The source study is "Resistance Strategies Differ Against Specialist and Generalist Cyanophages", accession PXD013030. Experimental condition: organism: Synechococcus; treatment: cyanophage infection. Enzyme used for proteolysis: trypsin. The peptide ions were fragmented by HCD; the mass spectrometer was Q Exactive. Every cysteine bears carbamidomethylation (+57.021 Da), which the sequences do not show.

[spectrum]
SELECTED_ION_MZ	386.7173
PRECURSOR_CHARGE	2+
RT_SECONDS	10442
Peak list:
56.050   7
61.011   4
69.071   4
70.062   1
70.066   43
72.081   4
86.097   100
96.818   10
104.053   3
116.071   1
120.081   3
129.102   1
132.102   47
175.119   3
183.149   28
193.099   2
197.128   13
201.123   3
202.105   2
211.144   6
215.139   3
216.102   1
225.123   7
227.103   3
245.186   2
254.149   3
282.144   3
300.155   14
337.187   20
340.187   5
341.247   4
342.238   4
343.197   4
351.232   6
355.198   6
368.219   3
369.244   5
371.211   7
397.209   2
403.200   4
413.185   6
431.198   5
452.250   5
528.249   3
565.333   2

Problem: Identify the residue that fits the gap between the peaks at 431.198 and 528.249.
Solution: Difference 97.051, in line with proline (P) (residue mass 97.053).

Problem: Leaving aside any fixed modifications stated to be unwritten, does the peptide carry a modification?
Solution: Nope.

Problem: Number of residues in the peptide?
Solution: Residues: 7.

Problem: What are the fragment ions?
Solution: 132.102 is y(1) +I | 245.186 is y(2) +I | 342.238 is y(3) +P | 300.155 is b(3) +ELG | 431.198 is b(4) +M | 528.249 is b(5) +P | 225.123 is b(2)-H2O | 282.144 is b(3)-H2O | 413.185 is b(4)-H2O | 215.139 is a(2) | 403.200 is a(4) | 183.149 is int PI-CO | 211.144 is int PI | 70.066 is imm. P | 86.097 is imm. L/I | 104.053 is imm. M

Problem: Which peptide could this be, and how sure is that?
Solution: {"ELGMPII": "90%"}